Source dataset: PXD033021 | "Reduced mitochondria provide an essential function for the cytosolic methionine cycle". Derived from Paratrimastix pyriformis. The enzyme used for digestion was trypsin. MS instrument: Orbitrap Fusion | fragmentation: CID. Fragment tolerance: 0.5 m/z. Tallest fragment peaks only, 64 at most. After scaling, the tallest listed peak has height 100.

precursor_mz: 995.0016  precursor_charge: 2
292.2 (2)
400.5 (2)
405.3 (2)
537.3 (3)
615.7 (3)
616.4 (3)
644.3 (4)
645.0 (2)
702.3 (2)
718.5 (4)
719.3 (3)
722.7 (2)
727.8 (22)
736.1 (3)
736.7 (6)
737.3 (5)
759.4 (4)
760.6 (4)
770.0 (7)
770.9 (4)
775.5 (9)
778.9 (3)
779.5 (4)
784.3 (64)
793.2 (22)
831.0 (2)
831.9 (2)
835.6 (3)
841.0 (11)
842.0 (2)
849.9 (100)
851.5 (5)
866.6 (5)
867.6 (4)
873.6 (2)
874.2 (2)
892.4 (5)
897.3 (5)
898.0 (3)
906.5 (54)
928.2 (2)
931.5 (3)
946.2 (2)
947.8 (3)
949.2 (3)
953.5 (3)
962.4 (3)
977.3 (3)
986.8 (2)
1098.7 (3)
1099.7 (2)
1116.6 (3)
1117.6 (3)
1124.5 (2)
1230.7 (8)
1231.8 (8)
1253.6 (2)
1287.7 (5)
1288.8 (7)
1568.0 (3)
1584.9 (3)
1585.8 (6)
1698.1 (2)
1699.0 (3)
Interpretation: [+229.1629]-AVHEAESYNGPSILIC[+57.0215]
Probability correct: 99%
Calculated monoisotopic mass: 1987.9876 Da
Precursor error: +0.5 ppm
Bond coverage: 8 of 15
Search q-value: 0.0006
Termini: one end was not made by the enzyme
Order not fixed by the main ion series: A1-E6, P11-I13
Annotated peaks: {"292.2": "y2", "405.3": "y3", "702.3": "y6", "727.8": "b12-H2O++ or b12-NH3++", "759.4": "y7", "793.2": "b13++", "849.9": "b14++", "866.6": "b6", "867.6": "b6 isotope", "873.6": "y8", "906.5": "b15++", "953.5": "b7", "1098.7": "b8-H2O", "1099.7": "b8-H2O isotope", "1116.6": "b8", "1117.6": "b8 isotope", "1230.7": "b9", "1287.7": "b10", "1584.9": "b13", "1698.1": "b14"}